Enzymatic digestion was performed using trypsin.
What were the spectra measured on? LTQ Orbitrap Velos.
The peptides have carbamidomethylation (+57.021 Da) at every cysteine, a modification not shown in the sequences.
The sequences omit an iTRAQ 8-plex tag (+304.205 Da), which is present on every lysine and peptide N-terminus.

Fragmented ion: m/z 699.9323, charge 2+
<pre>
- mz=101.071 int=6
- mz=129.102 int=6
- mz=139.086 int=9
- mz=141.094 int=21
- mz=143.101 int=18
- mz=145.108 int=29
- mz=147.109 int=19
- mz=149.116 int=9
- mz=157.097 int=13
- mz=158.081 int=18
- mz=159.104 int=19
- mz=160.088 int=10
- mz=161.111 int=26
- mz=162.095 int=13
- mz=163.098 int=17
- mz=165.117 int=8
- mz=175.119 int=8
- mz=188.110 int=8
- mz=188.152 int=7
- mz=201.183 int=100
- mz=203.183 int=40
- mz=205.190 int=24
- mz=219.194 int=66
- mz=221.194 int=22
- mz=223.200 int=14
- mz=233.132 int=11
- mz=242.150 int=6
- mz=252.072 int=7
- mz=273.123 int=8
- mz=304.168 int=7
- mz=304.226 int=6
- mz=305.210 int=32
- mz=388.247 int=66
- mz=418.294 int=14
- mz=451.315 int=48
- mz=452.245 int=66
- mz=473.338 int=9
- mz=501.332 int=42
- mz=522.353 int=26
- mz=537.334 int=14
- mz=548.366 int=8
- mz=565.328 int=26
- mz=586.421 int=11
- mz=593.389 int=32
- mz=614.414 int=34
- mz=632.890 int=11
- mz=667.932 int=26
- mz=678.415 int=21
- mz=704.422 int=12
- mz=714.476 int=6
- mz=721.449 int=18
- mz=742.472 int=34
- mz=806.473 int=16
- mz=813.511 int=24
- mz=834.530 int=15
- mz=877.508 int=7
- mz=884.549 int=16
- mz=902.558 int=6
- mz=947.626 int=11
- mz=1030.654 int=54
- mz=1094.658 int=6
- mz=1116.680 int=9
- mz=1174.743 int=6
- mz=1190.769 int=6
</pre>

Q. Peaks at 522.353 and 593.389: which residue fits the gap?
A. The spacing comes out at 71.036. That corresponds to alanine (A), residue mass 71.037.

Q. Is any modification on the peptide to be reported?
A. Yes, it bears oxidation on M1.

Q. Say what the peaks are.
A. 101.071: immonium Q, 305.210: whole tag, 451.315: y1, 452.245: b1, 501.332: b2-CH4SO, 522.353: y2, 537.334: a2, 565.328: b2, 593.389: y3, 614.414: b3-CH4SO, 667.932: p-CH4SO²⁺, 678.415: b3, 704.422: y4-NH3, 721.449: y4, 742.472: b4-CH4SO, 806.473: b4, 813.511: b5-CH4SO, 834.530: y5, 877.508: b5, 884.549: b6-CH4SO, 947.626: y6

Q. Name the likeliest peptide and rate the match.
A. M[+15.9949]LLQAAK (prob. 99%)

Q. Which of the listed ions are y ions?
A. y1, y2, y3, y4, y5 and y6.